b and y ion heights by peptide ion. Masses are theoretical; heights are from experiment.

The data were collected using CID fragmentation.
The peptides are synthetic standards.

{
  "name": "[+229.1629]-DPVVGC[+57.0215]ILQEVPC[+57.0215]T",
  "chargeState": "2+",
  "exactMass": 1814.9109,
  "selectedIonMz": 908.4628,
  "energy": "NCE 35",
  "ions": [[345.197,6,"b1"],[377.149,39,"y3"],[476.217,4,"y4"],[541.318,4,"b3"],[605.260,2,"y5"],[640.387,5,"b4"],[697.408,1,"b5"],[733.319,2,"y6"],[846.403,3,"y7"],[857.439,4,"b6"],[970.523,3,"b7"],[1083.607,4,"b8"],[1176.539,3,"y10"],[1211.666,5,"b9"],[1275.607,5,"y11"],[1340.708,9,"b10"],[1439.777,100,"b11"],[1471.728,4,"y13"]]
}

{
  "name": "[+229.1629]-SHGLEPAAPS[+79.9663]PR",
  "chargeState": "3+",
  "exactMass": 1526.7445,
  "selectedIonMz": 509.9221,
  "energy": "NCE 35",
  "ions": [[175.119,8,"y1"],[227.634,2,"b2(2+)"],[256.145,4,"b3(2+)"],[268.615,3,"y4(2+)"],[272.172,34,"y2"],[304.134,1,"y5(2+)"],[312.687,14,"b4(2+)"],[317.202,2,"b1"],[339.652,19,"y6(2+)"],[377.208,100,"b5(2+)"],[388.179,69,"y7(2+)"],[425.735,20,"b6(2+)"],[439.170,6,"y3"],[452.700,30,"y8(2+)"],[454.261,13,"b2"],[461.253,39,"b7(2+)"],[496.772,47,"b8(2+)"],[536.223,21,"y4"],[545.298,3,"b9(2+)"],[606.282,3,"y11(2+)"],[607.260,11,"y5"],[624.367,11,"b4"],[628.797,5,"b10(2+)"],[677.324,13,"b11(2+)"],[678.297,12,"y6"],[753.409,48,"b5"],[775.350,39,"y7"],[904.392,2,"y8"],[992.536,1,"b8"]]
}

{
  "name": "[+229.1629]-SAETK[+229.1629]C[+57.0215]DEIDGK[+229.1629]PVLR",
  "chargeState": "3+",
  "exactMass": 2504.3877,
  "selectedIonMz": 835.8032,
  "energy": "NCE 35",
  "ions": [[317.202,2,"b1"],[388.239,2,"b2"],[421.295,2,"y5(2+)"],[449.805,92,"y6(2+)"],[484.324,10,"y4"],[488.297,4,"b5(2+)"],[507.319,3,"y7(2+)"],[517.282,10,"b3"],[563.861,8,"y8(2+)"],[568.313,2,"b6(2+)"],[618.330,3,"b4"],[625.826,71,"b7(2+)"],[628.382,49,"y9(2+)"],[685.896,2,"y10(2+)"],[690.347,15,"b8(2+)"],[746.890,7,"b9(2+)"],[765.911,2,"y11(2+)"],[804.403,100,"b10(2+)"],[841.582,1,"y5"],[898.604,52,"y6"],[944.540,2,"y12(2+)"],[995.064,7,"y13(2+)"],[1011.543,16,"b12(2+)"],[1013.630,8,"y7"],[1059.585,2,"y14(2+)"],[1060.069,4,"b13(2+)"],[1095.104,4,"y15(2+)"],[1109.603,8,"b14(2+)"],[1126.715,6,"y8"],[1135.618,1,"b6"],[1166.145,25,"b15(2+)"],[1250.645,25,"b7"],[1255.757,15,"y9"],[1370.784,2,"y10"],[1379.688,4,"b8"],[1492.772,2,"b9"],[1530.815,2,"y11"],[1607.799,31,"b10"]]
}

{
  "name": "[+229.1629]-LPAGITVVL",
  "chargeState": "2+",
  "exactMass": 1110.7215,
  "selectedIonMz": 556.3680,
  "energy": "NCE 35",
  "ions": [[231.170,36,"y2"],[343.254,18,"b1"],[431.286,27,"y4"],[681.450,27,"b5"],[769.482,18,"y8"],[782.497,9,"b6"],[881.566,100,"b7"]]
}

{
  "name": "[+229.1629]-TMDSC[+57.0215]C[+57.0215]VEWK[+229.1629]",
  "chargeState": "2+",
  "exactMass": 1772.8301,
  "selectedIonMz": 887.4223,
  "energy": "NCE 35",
  "ions": [[331.218,10,"b1"],[376.276,21,"y1"],[462.258,9,"b2"],[562.355,58,"y2"],[577.285,100,"b3"],[664.317,7,"b4"],[691.398,25,"y3"],[790.466,10,"y4"],[824.348,8,"b5"],[950.497,11,"y5"],[984.379,14,"b6"],[1083.447,17,"b7"],[1110.527,9,"y6"],[1197.559,96,"y7"],[1212.490,51,"b8"],[1312.586,13,"y8"],[1398.569,14,"b9"],[1443.627,12,"y9"]]
}

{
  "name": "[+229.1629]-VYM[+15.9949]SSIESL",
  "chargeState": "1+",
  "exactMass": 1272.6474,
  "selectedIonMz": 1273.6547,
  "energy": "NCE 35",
  "ions": [[492.302,15,"b2"],[639.337,11,"b3"],[726.369,11,"b4"],[782.360,1,"y7"],[813.401,27,"b5"],[926.485,51,"b6"],[945.423,8,"y8"],[1055.528,100,"b7"],[1142.560,70,"b8"]]
}

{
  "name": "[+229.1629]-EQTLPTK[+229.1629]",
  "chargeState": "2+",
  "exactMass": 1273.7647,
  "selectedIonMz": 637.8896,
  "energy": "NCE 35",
  "ions": [[359.213,18,"b1"],[376.276,18,"y1"],[458.787,2,"y6(2+)"],[477.323,4,"y2"],[487.271,18,"b2"],[574.376,100,"y3"],[588.319,34,"b3"],[687.460,18,"y4"],[701.403,57,"b4"],[788.508,15,"y5"],[798.456,2,"b5"],[899.504,12,"b6"],[916.567,15,"y6"]]
}